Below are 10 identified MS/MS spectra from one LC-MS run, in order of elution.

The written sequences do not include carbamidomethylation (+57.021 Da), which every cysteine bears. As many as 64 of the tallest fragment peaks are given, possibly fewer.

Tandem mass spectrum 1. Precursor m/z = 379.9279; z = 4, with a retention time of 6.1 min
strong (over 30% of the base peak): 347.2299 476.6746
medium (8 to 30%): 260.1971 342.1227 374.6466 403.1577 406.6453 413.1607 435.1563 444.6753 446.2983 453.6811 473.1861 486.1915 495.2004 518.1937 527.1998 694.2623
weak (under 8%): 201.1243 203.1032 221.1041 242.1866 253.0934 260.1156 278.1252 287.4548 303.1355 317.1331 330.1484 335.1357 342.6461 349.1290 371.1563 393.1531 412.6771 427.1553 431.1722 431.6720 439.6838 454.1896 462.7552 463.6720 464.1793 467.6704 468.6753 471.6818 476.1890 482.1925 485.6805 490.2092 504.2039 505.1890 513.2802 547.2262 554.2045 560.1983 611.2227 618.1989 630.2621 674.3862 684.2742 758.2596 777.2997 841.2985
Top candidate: GHM(+15.99)AM(+15.99)HDGTTVSLK
ID confidence: 98%
Modifications: oxidation on M3 and oxidation on M5; Elemental formula: C61H101N19O22S2; Mass error: +1.0 ppm; Cleavages seen: 10 of 13; Protein's organism: Galleria mellonella
Peaks accounted for: 201.12 is TV internal, 203.10 is TT internal, 242.19 is y(2)-H2O+, 253.09 is HD internal, 260.20 is y(2)+, 278.13 is b(3)-CH4SO+, 342.12 is b(3)+, 347.23 is y(3)+, 349.13 is b(6)++, 406.65 is b(7)++, 413.16 is b(4)+, 435.16 is b(8)++, 446.30 is y(4)+, 476.67 is b(9)-H2O++, 485.68 is b(9)++, 527.20 is b(10)-H2O++, 560.20 is b(5)+

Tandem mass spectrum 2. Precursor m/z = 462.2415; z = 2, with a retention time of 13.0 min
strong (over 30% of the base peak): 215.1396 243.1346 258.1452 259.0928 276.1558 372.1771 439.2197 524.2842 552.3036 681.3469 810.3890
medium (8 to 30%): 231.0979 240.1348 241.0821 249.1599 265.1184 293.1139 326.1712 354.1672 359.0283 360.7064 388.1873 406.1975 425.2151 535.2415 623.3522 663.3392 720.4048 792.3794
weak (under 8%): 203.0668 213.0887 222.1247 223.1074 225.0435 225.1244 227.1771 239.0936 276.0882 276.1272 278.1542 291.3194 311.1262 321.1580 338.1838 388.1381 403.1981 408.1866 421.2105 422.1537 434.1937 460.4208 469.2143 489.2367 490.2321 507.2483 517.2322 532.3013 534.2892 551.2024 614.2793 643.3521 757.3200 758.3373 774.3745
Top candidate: IEEIYEK
ID confidence: 95%
Modifications: none; Elemental formula: C42H66N8O15; Mass error: +4.0 ppm; Cleavages seen: 5 of 6
Peaks accounted for: 215.14 is a(2)+, 225.12 is b(2)-H2O+, 231.10 is EE-CO internal, 241.08 is EE-H2O internal, 243.13 is b(2)+, 258.15 is y(2)-H2O+, 259.09 is EE internal, 265.12 is YE-CO internal, 276.16 is y(2)+, 293.11 is YE internal, 354.17 is b(3)-H2O+, 372.18 is b(3)+, 388.19 is EIY-H2O internal, 406.20 is EIY internal, 421.21 is y(3)-H2O+, 439.22 is y(3)+, 534.29 is y(4)-H2O+, 535.24 is EEIY internal, 552.30 is y(4)+, 663.34 is y(5)-H2O+, 681.35 is y(5)+, 792.38 is y(6)-H2O+, 810.39 is y(6)+

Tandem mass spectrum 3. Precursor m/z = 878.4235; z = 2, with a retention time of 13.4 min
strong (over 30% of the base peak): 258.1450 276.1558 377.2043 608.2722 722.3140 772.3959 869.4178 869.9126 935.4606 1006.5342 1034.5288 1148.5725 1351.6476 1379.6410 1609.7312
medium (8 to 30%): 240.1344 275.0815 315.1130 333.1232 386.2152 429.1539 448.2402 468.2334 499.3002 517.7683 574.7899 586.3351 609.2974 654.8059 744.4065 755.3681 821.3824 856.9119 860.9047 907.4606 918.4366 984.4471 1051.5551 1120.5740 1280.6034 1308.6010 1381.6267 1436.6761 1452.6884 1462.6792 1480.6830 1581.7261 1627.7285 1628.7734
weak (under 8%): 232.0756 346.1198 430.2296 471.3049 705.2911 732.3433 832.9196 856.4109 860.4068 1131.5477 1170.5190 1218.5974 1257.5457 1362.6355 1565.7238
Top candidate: RTQLSGEYVNCATEK
ID confidence: 99%
Modifications: only the fixed ones; Elemental formula: C72H118N22O27S; Mass error: +3.8 ppm; Cleavages seen: 11 of 14; Protein's organism: Galleria mellonella
Peaks accounted for: 232.08 is CA internal, 258.15 is y(2)-H2O+, 275.08 is NC internal, 276.16 is y(2)+, 315.11 is CAT-H2O internal, 333.12 is CAT internal, 346.12 is NCA internal, 377.20 is y(3)+, 386.22 is b(3)+, 430.23 is y(4)-H2O+, 448.24 is y(4)+, 468.23 is b(8)++, 471.30 is a(4)+, 499.30 is b(4)+, 517.77 is b(9)++, 574.79 is b(10)++, 586.34 is b(5)+, 608.27 is y(5)+, 654.81 is b(11)++, 705.29 is y(6)-NH3+, 722.31 is y(6)+, 744.41 is a(7)+, 755.37 is b(7)-NH3+, 772.40 is b(7)+, 821.38 is y(7)+, 869.42 is prec-H2O++, 869.91 is prec-NH3++, 907.46 is a(8)+, 918.44 is b(8)-NH3+, 935.46 is b(8)+, 984.45 is y(8)+, 1006.53 is a(9)+, 1034.53 is b(9)+, 1120.57 is a(10)+, 1131.55 is b(10)-NH3+, 1148.57 is b(10)+, 1170.52 is y(10)+, 1257.55 is y(11)+, 1280.60 is a(11)+, 1308.60 is b(11)+, 1351.65 is a(12)+, 1379.64 is b(12)+, 1452.69 is a(13)+, 1462.68 is b(13)-H2O+, 1480.68 is b(13)+, 1581.73 is y(14)-H2O+, 1609.73 is b(14)+

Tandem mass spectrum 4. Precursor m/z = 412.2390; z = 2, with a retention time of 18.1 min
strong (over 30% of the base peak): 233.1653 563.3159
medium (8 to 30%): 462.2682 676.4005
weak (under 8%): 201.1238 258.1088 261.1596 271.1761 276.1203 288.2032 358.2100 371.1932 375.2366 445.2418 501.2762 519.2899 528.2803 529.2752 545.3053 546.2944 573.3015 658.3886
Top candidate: FITSSLR
ID confidence: 99%
Modifications: none; Elemental formula: C37H62N10O11; Mass error: +4.2 ppm; Cleavages seen: 5 of 6
Peaks accounted for: 201.12 is SL internal, 233.17 is a(2)+, 258.11 is TSS-H2O internal, 261.16 is b(2)+, 271.18 is y(2)-NH3+, 276.12 is TSS internal, 288.20 is y(2)+, 358.21 is y(3)-NH3+, 375.24 is y(3)+, 445.24 is y(4)-NH3+, 462.27 is y(4)+, 545.31 is y(5)-H2O+, 546.29 is y(5)-NH3+, 563.32 is y(5)+, 658.39 is y(6)-H2O+, 676.40 is y(6)+

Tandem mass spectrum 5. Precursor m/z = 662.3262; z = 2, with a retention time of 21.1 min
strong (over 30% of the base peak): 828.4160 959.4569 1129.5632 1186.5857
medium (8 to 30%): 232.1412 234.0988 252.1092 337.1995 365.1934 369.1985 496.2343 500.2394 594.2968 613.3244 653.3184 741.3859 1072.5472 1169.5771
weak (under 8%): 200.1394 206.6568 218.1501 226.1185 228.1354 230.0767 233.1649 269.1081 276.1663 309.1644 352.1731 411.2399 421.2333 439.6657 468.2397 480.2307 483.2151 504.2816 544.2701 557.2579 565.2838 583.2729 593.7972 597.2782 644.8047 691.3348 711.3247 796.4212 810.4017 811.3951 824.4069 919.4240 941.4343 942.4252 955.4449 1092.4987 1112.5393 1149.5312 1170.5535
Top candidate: HGGIMSQIMHGR
ID confidence: 99%
Modifications: none; Elemental formula: C54H90N20O15S2; Mass error: +3.2 ppm; Cleavages seen: 11 of 11
Peaks accounted for: 228.14 is GGI internal, 232.14 is y(2)+, 234.10 is b(3)-H2O+, 252.11 is b(3)+, 269.11 is MH internal, 337.20 is a(4)+, 352.17 is y(3)-NH3+, 365.19 is b(4)+, 369.20 is y(3)+, 468.24 is a(5)+, 480.23 is y(8)++, 483.22 is y(4)-NH3+, 496.23 is b(5)+, 500.24 is y(4)+, 565.28 is y(10)++, 583.27 is b(6)+, 593.80 is y(11)++, 594.30 is y(11)++ 13C, 613.32 is y(5)+, 653.32 is prec-H2O++, 711.32 is b(7)+, 741.39 is y(6)+, 810.40 is y(7)-H2O+, 811.40 is y(7)-NH3+, 824.41 is b(8)+, 828.42 is y(7)+, 941.43 is y(8)-H2O+, 942.43 is y(8)-NH3+, 955.44 is b(9)+, 959.46 is y(8)+, 1072.55 is y(9)+, 1092.50 is b(10)+, 1112.54 is y(10)-NH3+, 1129.56 is y(10)+, 1149.53 is b(11)+, 1186.59 is y(11)+

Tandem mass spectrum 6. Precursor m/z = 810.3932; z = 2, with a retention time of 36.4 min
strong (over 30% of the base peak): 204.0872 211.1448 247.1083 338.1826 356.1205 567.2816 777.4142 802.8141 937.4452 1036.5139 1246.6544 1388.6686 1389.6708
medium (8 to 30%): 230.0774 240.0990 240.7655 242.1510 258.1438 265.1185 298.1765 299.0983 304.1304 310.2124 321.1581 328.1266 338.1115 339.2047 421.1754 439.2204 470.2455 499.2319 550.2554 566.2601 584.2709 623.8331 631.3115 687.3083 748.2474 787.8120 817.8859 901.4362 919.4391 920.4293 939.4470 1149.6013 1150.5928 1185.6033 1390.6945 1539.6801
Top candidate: GDGGSPLVCPIQYEK
ID confidence: 99%
Modifications: only the fixed ones; Elemental formula: C70H110N18O24S; Mass error: +3.5 ppm; Cleavages seen: 8 of 14; Protein's organism: Galleria mellonella
Peaks accounted for: 211.14 is PL internal, 230.08 is b(3)+, 242.15 is IQ internal, 258.14 is y(2)-H2O+, 298.18 is SPL internal, 310.21 is PLV internal, 339.20 is PIQ internal, 356.12 is b(5)-H2O+, 421.18 is QYE internal, 439.22 is y(3)+, 470.25 is PLVC internal, 499.23 is CPIQ internal, 550.26 is y(4)-NH3+, 566.26 is b(7)-H2O+, 567.28 is y(4)+, 584.27 is b(7)+, 623.83 is y(10)++, 631.31 is PIQYE internal, 777.41 is y(6)+, 919.44 is y(7)-H2O+, 920.43 is y(7)-NH3+, 937.45 is y(7)+, 1036.51 is y(8)+, 1149.60 is y(9)+, 1246.65 is y(10)+, 1390.69 is y(12)+

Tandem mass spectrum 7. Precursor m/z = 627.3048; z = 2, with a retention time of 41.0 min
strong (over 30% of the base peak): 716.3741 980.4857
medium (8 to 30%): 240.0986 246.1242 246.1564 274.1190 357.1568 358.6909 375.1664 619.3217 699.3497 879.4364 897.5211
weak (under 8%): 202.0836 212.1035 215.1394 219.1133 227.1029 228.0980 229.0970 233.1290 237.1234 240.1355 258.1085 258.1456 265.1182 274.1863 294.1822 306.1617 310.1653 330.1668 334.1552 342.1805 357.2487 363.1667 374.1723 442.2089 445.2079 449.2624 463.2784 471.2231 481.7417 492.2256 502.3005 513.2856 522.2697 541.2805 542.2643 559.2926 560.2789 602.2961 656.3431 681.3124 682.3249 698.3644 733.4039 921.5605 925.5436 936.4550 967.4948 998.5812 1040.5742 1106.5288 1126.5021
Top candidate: SWTYPPFEAR
ID confidence: 99%
Modifications: none; Elemental formula: C60H80N14O16; Mass error: +5.9 ppm; Cleavages seen: 6 of 9; Protein's organism: Galleria mellonella
Peaks accounted for: 237.12 is TY-CO internal, 246.12 is a(2)+, 246.16 is y(2)+, 265.12 is TY internal, 274.12 is b(2)+, 310.17 is y(5)++, 342.18 is PPF internal, 357.16 is b(3)-H2O+, 358.69 is y(6)++, 374.17 is PFE internal, 375.17 is b(3)+, 445.21 is PFEA internal, 471.22 is PPFE internal, 481.74 is y(8)-H2O++, 522.27 is y(4)+, 542.26 is PPFEA internal, 602.30 is y(5)-NH3+, 619.32 is y(5)+, 698.36 is y(6)-H2O+, 699.35 is y(6)-NH3+, 716.37 is y(6)+, 879.44 is y(7)+, 980.49 is y(8)+

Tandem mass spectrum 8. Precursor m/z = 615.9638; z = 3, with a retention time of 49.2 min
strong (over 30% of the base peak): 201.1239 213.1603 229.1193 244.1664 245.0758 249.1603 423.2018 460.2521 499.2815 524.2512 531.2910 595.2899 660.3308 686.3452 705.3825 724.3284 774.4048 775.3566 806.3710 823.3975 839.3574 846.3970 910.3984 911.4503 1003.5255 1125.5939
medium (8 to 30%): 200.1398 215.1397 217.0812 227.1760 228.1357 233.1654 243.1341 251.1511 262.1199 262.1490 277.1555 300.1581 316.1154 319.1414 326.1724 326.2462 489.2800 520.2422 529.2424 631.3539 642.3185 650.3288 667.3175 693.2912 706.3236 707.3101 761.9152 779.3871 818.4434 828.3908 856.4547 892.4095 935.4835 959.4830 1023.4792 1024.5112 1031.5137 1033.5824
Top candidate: YLENFGVIADEATTM(+15.99)R
ID confidence: 99%
Modifications: oxidation on M15; Elemental formula: C80H124N20O28S; Mass error: +4.4 ppm; Cleavages seen: 10 of 15
Peaks accounted for: 249.16 is a(2)+, 277.16 is b(2)+, 300.16 is IAD internal, 316.12 is ADE internal, 319.14 is NFG internal, 423.20 is y(3)+, 460.25 is y(4)-CH4SO+, 520.24 is b(4)+, 524.25 is y(4)+, 531.29 is y(5)-CH4SO+, 595.29 is y(5)+, 660.33 is y(6)-CH4SO+, 667.32 is b(5)+, 706.32 is b(6)-H2O+, 707.31 is b(6)-NH3+, 724.33 is b(6)+, 775.36 is y(7)-CH4SO+, 806.37 is b(7)-NH3+, 823.40 is b(7)+, 839.36 is y(7)+, 846.40 is y(8)-CH4SO+, 910.40 is y(8)+, 959.48 is y(9)-CH4SO+, 1023.48 is y(9)+

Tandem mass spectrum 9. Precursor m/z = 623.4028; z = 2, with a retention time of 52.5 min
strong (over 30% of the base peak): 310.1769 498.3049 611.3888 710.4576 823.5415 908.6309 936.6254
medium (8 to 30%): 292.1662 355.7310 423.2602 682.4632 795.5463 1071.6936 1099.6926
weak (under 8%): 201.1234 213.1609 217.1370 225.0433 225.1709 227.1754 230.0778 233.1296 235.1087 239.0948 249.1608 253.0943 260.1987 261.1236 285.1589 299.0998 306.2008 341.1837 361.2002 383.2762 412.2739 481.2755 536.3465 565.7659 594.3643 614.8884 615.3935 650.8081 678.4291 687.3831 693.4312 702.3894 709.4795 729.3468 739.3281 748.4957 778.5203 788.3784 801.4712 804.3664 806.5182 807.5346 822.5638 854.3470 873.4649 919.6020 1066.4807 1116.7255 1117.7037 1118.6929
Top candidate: RLLDIVLLYK
ID confidence: 99%
Modifications: none; Elemental formula: C60H104N14O14; Mass error: +4.3 ppm; Cleavages seen: 7 of 9; Protein's organism: Galleria mellonella
Peaks accounted for: 213.16 is IV internal, 227.18 is LL internal, 292.17 is y(2)-H2O+, 306.20 is b(5)++, 310.18 is y(2)+, 355.73 is b(6)++, 383.28 is b(3)+, 412.27 is b(7)++, 423.26 is y(3)+, 481.28 is b(4)-NH3+, 498.30 is b(4)+, 536.35 is y(4)+, 594.36 is b(5)-NH3+, 611.39 is b(5)+, 614.89 is prec-NH3++, 615.39 is prec-NH3++ 13C, 682.46 is a(6)+, 693.43 is b(6)-NH3+, 710.46 is b(6)+, 748.50 is y(6)+, 795.55 is a(7)+, 806.52 is b(7)-NH3+, 823.54 is b(7)+, 908.63 is a(8)+, 919.60 is b(8)-NH3+, 936.63 is b(8)+, 1071.69 is y(9)-H2O+, 1099.69 is b(9)+

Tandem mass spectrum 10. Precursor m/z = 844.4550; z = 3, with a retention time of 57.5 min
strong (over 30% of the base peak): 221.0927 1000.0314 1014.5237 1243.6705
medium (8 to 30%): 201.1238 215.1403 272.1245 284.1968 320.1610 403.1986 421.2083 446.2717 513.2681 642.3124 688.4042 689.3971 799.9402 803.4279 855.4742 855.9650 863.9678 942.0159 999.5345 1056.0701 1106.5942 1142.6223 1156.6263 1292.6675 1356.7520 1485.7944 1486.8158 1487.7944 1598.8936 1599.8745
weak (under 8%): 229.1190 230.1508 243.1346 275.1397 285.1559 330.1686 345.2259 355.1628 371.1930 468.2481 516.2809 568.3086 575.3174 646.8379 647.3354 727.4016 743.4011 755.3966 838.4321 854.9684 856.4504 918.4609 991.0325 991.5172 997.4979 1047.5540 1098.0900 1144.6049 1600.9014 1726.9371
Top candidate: GYVTIDGVQLELTKPNDIETLGR
ID confidence: 99%
Modifications: none; Elemental formula: C111H183N29O38; Mass error: +6.0 ppm; Cleavages seen: 17 of 22; Protein's organism: Galleria mellonella
Peaks accounted for: 201.12 is VT internal, 215.14 is TI internal, 221.09 is b(2)+, 229.12 is ID internal, 230.15 is TK internal, 243.13 is LE internal, 272.12 is DGV internal, 285.16 is GVQ internal, 320.16 is b(3)+, 330.17 is TID internal, 345.23 is y(3)+, 371.19 is QLE internal, 403.20 is b(4)-H2O+, 421.21 is b(4)+, 446.27 is y(4)+, 516.28 is b(5)-H2O+, 575.32 is y(5)+, 688.40 is y(6)+, 743.40 is y(13)++, 799.94 is y(14)++, 803.43 is y(7)+, 854.97 is y(15)-H2O++, 855.97 is b(16)-H2O++, 856.45 is b(16)-NH3++, 863.97 is y(15)++, 942.02 is y(17)++, 991.03 is y(18)-NH3++, 997.50 is y(9)-NH3+, 999.53 is y(18)++, 1000.03 is y(18)++ 13C, 1014.52 is y(9)+, 1047.55 is y(19)-NH3++, 1056.07 is y(19)++, 1098.09 is y(20)-NH3++, 1106.59 is y(20)++, 1142.62 is y(10)+, 1243.67 is y(11)+, 1356.75 is y(12)+, 1485.79 is y(13)+, 1598.89 is y(14)+, 1726.94 is y(15)+

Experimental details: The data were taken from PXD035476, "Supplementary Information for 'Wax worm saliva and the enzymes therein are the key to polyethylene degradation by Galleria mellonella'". The sample derives from Galleria mellonella. Sample details: material: saliva; time: larva; medium: beeswax. Digestion: trypsin. The instrument used was Q Exactive HF.